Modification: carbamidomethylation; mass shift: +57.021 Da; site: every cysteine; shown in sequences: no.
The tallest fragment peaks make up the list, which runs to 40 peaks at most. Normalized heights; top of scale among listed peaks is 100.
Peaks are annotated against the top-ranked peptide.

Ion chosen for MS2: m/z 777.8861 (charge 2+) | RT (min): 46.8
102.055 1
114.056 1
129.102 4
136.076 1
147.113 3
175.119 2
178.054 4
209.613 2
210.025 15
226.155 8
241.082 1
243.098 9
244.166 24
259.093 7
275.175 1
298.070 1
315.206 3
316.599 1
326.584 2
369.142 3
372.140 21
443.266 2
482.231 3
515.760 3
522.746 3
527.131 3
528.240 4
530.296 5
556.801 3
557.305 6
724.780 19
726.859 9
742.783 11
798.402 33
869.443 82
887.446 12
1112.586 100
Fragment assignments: {"y1": 147.113, "y2": 244.166, "y3": 315.206, "y5": 443.266, "y6": 530.296, "y9": 887.446, "y11": 1112.586, "y11++": 556.801, "b1": 114.056, "b2": 243.098, "b3": 372.140, "y1-H2O": 129.102, "y2-H2O": 226.155, "y9-H2O": 869.443, "int. EE-H2O": 241.082, "int. EE": 259.093, "Imm-E": 102.055}
Likeliest peptide: (ac)-AEEAPKDIESGAAPK
Match confidence: almost certain
Modified residues: acetylation on the N-terminus; Precursor error: +0.2 ppm; Matched intensity: 69%; Bond coverage: 10 of 14; From protein: Uncharacterized protein (CHLRE_13g584200v5, A8HU96); Residues: 2-16; Measured neutral mass: 1553.758 Da; Order not shown by the fragments: P5-K6, D7-E9, G11-A12

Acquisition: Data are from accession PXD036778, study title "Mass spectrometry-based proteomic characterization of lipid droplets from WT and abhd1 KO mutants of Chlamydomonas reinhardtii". Origin (species): Chlamydomonas reinhardtii. Experimental condition: material: isolated lipid droplets; treatment: nitrogen starvation; genotype: abhd1-2 knockout. enzyme=trypsin. These spectra were measured on Q Exactive HF.